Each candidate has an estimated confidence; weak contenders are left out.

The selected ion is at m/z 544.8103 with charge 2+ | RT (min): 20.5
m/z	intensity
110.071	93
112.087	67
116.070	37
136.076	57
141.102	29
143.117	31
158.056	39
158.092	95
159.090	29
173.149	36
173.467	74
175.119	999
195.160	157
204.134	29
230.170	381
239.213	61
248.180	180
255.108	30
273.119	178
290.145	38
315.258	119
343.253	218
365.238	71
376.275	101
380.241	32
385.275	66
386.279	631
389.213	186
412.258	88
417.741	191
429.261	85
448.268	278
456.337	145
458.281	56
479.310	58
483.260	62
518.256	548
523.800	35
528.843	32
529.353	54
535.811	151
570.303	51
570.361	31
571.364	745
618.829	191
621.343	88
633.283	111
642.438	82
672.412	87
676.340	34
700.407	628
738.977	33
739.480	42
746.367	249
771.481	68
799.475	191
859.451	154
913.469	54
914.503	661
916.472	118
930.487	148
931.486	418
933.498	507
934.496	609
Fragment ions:
y1 +R: 175.119
y2 +D: 290.145
y3 +V: 389.213
y4 +E: 518.256
y5 +D: 633.283
y6 +L: 746.367
b1 +[+229.1629]-L: 343.253
b2 +L: 456.337
b3 +D: 571.364
b4 +E: 700.407
b5 +V: 799.475
b6 +D: 914.503
y1-NH3: 158.092
y2-NH3: 273.119
a1: 315.258
a4: 672.412
a5: 771.481
R-NH3 immonium: 112.087
cleaved tag: 230.170
Interpretation: [+229.1629]-LLDEVDR
ID confidence: 99%
Mods: a TMT 6/10/11-plex tag on the N-terminus | Precursor error: -1.5 ppm | Matched intensity: 51% | Cleavages seen: 6 of 6 | Source protein: ethanolamine kinase (CTHT_0009900, G0S0G1) | Residues: 365-371 | Taxon: Chaetomium thermophilum | Order not shown by the fragments: none

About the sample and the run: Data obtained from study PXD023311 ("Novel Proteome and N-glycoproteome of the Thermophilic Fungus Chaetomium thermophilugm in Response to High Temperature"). Sample from Thermochaetoides thermophila. Conditions of this sample: strain: CGMCC 3.17990; material: mycelium; medium: CCM medium; time: 3 days growth; temperature: 30, 50 and 55 °C mixed in one TMT set; fraction: 2. Peptides were generated by digestion with trypsin. How were the spectra acquired? On Q Exactive Plus, using HCD.